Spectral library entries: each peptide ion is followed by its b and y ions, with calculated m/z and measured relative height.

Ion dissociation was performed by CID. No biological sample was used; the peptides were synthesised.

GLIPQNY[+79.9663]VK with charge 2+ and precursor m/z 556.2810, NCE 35
171.113 10 b2
284.197 190 b3
414.686 669 y6++
471.228 240 y7++
489.211 10 y3
527.770 10 y8++
603.254 10 y4
828.365 999 y6
941.449 10 y7
965.449 10 b8

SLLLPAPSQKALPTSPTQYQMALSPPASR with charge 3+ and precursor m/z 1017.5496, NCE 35
314.207 40 b3
399.727 10 y8++
427.292 40 b4
430.241 10 y4
527.294 430 y5
529.277 10 y10++
595.381 30 b6
614.326 240 y6
727.410 90 y7
752.940 10 b15++
773.888 50 y14++
798.447 80 y8
817.404 30 y15++
907.525 80 b9
916.454 320 y17++
929.487 80 y9
972.996 20 y18++
997.552 70 b19++
1008.515 30 y19++
1057.546 50 y10
1061.581 40 b20++
1106.657 50 b11
1127.101 60 b21++
1162.620 110 b22++
1219.162 120 b23++
1219.741 480 b12
1220.609 190 y11
1228.634 120 y23++
1262.678 529 b24++
1264.152 380 y24++
1312.679 999 y25++
1369.221 40 y26++
1395.249 20 b27++
1417.841 20 b14
1425.763 10 y27++
1504.873 30 b15
1546.768 30 y14
1831.901 20 y17

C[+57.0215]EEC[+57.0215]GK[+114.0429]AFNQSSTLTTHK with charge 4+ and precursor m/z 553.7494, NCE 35
200.455 20 y5+++
243.637 110 y4++
263.148 20 y7+++
284.172 50 y2
290.081 160 b2
292.159 20 y8+++
300.179 140 y5++
350.703 90 y6++
372.860 40 y10+++
385.219 140 y3
394.219 160 y7++
419.123 250 b3
421.882 140 y11+++
437.735 130 y8++
439.660 290 b6++
445.561 90 y12+++
475.179 310 b7++
486.267 519 y4
501.764 120 y9++
526.274 470 y13+++
545.281 839 y14+++
558.786 130 y10++
579.154 210 b4
599.351 639 y5
605.734 170 b9++
632.320 679 y11++
636.175 519 b5
641.639 739 y16+++
667.839 999 y12++
669.764 230 b10++
684.653 170 y17+++
689.295 130 b17+++
700.399 549 y6
713.280 90 b11++
756.796 60 b12++
787.431 450 y7
788.908 230 y13++
807.320 60 b13++
817.418 40 y14++
863.862 30 b14++
874.463 220 y8
878.313 60 b6
897.434 10 y15++
914.385 20 b15++
949.350 40 b7
1002.521 20 y9
1096.419 20 b8

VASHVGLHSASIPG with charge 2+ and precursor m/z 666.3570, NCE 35
286.176 24 y3
395.204 12 b4
480.257 95 b10++
494.272 71 b5
523.773 143 b11++
531.277 24 y6
537.788 24 y11++
551.294 24 b6
580.315 797 b12++
581.304 143 y12++
616.823 24 y13++
628.841 250 b13++
801.437 36 b8
838.442 48 y9
888.469 24 b9
937.510 12 y10
959.506 48 b10
1046.538 59 b11
1159.622 999 b12
1161.601 202 y12

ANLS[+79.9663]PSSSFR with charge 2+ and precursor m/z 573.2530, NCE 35
175.119 30 y1
186.087 130 b2
299.171 100 b3
322.187 50 y2
340.672 30 y6++
409.219 150 y3
424.171 20 y7++
466.170 110 b4
480.713 779 y8++
496.251 110 y4
537.734 180 y9++
583.283 50 y5
650.255 20 b6
680.336 999 y6
737.287 20 b7
847.335 440 y7
960.419 230 y8
971.387 20 b9

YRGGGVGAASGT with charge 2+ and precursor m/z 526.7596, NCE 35
264.119 67 y3
320.172 67 b2
335.156 133 y4
395.204 133 b9++
406.193 133 y5
434.215 67 b4
438.720 400 b10++
445.228 133 y11++
463.215 133 y6
467.230 932 b11++
491.236 67 b5
590.305 333 b6
619.305 266 y8
647.326 133 b7
718.363 466 b8
733.348 133 y10
789.400 999 b9
876.432 466 b10
933.454 200 b11

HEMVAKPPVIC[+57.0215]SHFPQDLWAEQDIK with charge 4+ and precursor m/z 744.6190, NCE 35
249.112 40 b4++
260.197 110 y2
267.109 110 b2
330.513 10 b9+++
352.185 20 y6++
368.207 20 b10+++
375.224 20 y3
397.205 110 b7++
398.149 70 b3
421.551 10 b11+++
445.224 60 y7++
495.265 60 b9++
496.248 90 b13+++
497.218 170 b4
503.282 70 y4
542.935 10 y13+++
545.271 110 b14+++
551.807 30 b10++
559.280 20 y9++
568.255 210 b5
571.946 40 y14+++
577.622 20 b15+++
620.308 110 b16+++
623.309 50 y10++
625.289 30 y15+++
632.325 170 y5
658.650 999 b17+++
662.984 110 y16+++
671.836 629 y11++
675.339 120 b12++
696.350 649 b6
703.362 470 y6
728.358 70 y18+++
758.371 120 b19+++
760.709 509 y19+++
782.050 150 b20+++
793.403 20 b7
803.407 130 y20+++
813.899 30 y13++
817.403 799 b14++
825.065 100 b21+++
827.086 50 y21+++
857.415 30 y14++
860.109 110 y22+++
865.929 50 b15++
867.751 120 b22+++
889.441 490 y7
890.455 210 b8
903.789 689 y23+++
906.093 639 b23+++
929.958 40 b16++
937.431 50 y15++
943.788 20 b24+++
946.803 440 y24+++
987.472 110 b17++
989.524 20 b9
993.973 60 y16++
1002.525 280 y8
1043.507 30 y17++
1044.014 370 b18++
1092.033 140 y18++
1117.552 130 y9
1137.053 80 b19++
1140.560 350 y19++
1172.572 40 b20++
1237.093 10 b21++
1240.126 10 y21++
1245.611 50 y10
1342.664 210 y11
1349.670 10 b12
1489.732 20 y12

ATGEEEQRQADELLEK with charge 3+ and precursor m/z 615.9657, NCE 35
359.156 10 b4
451.204 20 b8++
502.324 20 y4
515.233 30 b9++
550.752 80 b10++
608.265 10 b11++
631.366 30 y5
679.849 70 y11++
744.370 160 y12++
745.300 20 b7
746.393 90 y6
808.892 40 y13++
817.430 40 y7
837.402 999 y14++
850.392 10 b15++
887.926 40 y15++
945.489 20 y8

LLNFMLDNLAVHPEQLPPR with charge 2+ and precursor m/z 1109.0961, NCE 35
369.224 132 y3
482.309 36 y4
488.287 12 b4
610.367 60 y5
619.327 36 b5
685.881 24 y12++
732.411 24 b6
739.410 24 y6
743.394 12 y13++
799.936 48 y14++
836.462 999 y7
847.438 48 b7
865.456 48 y15++
868.445 24 b15++
938.991 60 y16++
961.481 60 b8
973.521 951 y8
996.012 108 y17++
1052.554 36 y18++
1072.590 301 y9
1074.565 132 b9
1143.627 373 y10
1145.602 96 b10
1244.671 120 b11
1256.711 84 y11
1370.754 301 y12
1381.730 505 b12
1485.781 132 y13
1598.865 72 y14
1607.825 24 b14
1729.905 24 y15
1735.884 48 b15
1848.968 193 b16

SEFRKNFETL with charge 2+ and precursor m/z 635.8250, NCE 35
217.082 90 b2
233.150 110 y2
364.150 20 b3
381.698 20 b6++
454.253 10 y7++
455.233 60 b7++
509.261 50 y4
520.251 460 b4
527.788 999 y8++
570.278 430 b9++
592.309 40 y9++
648.346 120 b5
751.398 40 y6
762.389 130 b6
907.500 20 y7
909.458 160 b7
1038.500 200 b8
1054.568 40 y8

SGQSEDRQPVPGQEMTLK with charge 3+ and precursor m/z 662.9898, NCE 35
444.694 20 b8++
452.234 260 y8++
493.220 30 b9++
542.755 999 b10++
550.294 30 y10++
749.386 20 y6
806.408 10 y7
814.409 20 y14++
857.925 50 y15++
888.381 30 b8
903.460 679 y8
1084.502 80 b10

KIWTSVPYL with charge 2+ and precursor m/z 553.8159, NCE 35
242.186 20 b2
295.165 50 y2
358.211 20 b6++
392.218 999 y3
406.737 50 b7++
428.266 60 b3
488.269 110 b8++
491.286 70 y4
529.313 60 b4
578.318 30 y5
616.345 60 b5
679.366 50 y6
715.414 959 b6
812.466 40 b7
865.445 30 y7
975.530 90 b8

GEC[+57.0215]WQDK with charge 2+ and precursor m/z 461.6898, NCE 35
147.113 40 y1
187.071 220 b2
262.140 160 y2
288.642 20 y4++
347.102 260 b3
368.658 999 y5++
390.198 120 y3
433.179 150 y6++
533.181 50 b4
576.278 939 y4
661.240 70 b5
736.308 969 y5
776.267 80 b6

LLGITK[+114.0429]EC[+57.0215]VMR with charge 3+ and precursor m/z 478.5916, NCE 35
175.119 10 y1
227.175 80 b2
284.197 20 b3
306.159 20 y2
397.281 20 b4
405.228 20 y3
435.258 20 b7++
468.723 40 y6++
515.273 10 b8++
519.247 90 y7++
565.258 40 y4
575.789 20 y8++
604.300 999 y9++
660.842 70 y10++
694.301 20 y5